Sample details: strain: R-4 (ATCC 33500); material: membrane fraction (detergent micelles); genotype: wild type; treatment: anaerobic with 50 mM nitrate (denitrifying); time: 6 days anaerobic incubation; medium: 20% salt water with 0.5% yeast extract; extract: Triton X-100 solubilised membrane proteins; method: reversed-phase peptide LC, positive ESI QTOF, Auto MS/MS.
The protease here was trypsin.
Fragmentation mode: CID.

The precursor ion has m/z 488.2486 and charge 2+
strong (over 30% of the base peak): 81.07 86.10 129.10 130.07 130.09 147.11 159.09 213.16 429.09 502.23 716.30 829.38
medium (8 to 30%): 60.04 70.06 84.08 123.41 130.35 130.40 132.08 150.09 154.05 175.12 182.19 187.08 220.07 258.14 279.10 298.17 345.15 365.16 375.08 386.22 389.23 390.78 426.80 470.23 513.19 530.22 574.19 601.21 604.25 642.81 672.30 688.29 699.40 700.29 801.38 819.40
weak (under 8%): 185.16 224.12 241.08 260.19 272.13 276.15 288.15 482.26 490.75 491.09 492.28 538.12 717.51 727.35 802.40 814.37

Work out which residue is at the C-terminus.
K, that is, lysine.

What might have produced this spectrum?
RDEEWLK
Reliability: firm

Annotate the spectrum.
[(84.08, "K-NH3 immonium"), (86.10, "L/I immonium"), (129.10, "y1-H2O"), (130.09, "y1-NH3"), (147.11, "y1"), (159.09, "W immonium"), (260.19, "y2"), (272.13, "b2"), (502.23, "a4"), (513.19, "b4-NH3"), (530.22, "b4"), (716.30, "b5"), (801.38, "y6-H2O"), (819.40, "y6"), (829.38, "b6")]

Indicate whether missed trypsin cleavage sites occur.
1 left uncut: after R1.